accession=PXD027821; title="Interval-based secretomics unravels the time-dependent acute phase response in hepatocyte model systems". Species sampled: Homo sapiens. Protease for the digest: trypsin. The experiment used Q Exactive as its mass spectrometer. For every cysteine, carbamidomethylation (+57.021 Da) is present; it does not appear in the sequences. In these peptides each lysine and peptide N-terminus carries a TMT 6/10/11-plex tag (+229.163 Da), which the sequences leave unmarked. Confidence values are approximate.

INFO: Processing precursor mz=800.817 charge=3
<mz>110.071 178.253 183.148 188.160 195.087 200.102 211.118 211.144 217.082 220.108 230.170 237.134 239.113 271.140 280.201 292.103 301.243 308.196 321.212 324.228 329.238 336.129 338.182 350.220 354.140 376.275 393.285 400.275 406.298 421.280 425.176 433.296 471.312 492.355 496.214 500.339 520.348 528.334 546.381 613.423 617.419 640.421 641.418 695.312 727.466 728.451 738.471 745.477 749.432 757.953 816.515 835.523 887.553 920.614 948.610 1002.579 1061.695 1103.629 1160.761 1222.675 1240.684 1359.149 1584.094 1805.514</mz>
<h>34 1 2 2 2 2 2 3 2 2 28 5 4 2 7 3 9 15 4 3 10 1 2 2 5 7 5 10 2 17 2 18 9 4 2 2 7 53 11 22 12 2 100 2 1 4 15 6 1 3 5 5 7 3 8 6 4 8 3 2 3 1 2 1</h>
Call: VAAGLPPILVHTDAAQALGK, 0.99
PTMs: only the fixed ones | Calculated monoisotopic mass: 2399.4306 Da | Explained intensity: 91% | Species: Homo sapiens | Order taken from the database: none
Fragment ions:
mz,ion
110.071,immonium H
183.148,internal-LP-CO
200.102,internal-AQ
211.118,internal-HT-CO
211.144,internal-LP
217.082,internal-TD
230.170,cleaved tag
237.134,internal-VH
239.113,internal-HT
271.140,internal-AAQ
301.243,a(1)
308.196,internal-LPP
324.228,internal-PIL
329.238,b(1)
336.129,internal-HTD-H2O
338.182,internal-VHT
350.220,internal-LVH
354.140,internal-HTD
376.275,y(1)
400.275,b(2)
421.280,internal-LPPI
425.176,internal-HTDA
433.296,y(2)
471.312,b(3)
500.339,a(4)
520.348,internal-PPILV
528.334,b(4)
546.381,y(3)
613.423,a(5)
617.419,y(4)
641.418,b(5)
728.451,y(5)-NH3
738.471,b(6)
745.477,y(5)
816.515,y(6)
835.523,b(7)
887.553,y(7)
920.614,a(8)
948.610,b(8)
1002.579,y(8)
1061.695,b(9)
1103.629,y(9)
1160.761,b(10)
1222.675,y(10)-H2O
1240.684,y(10)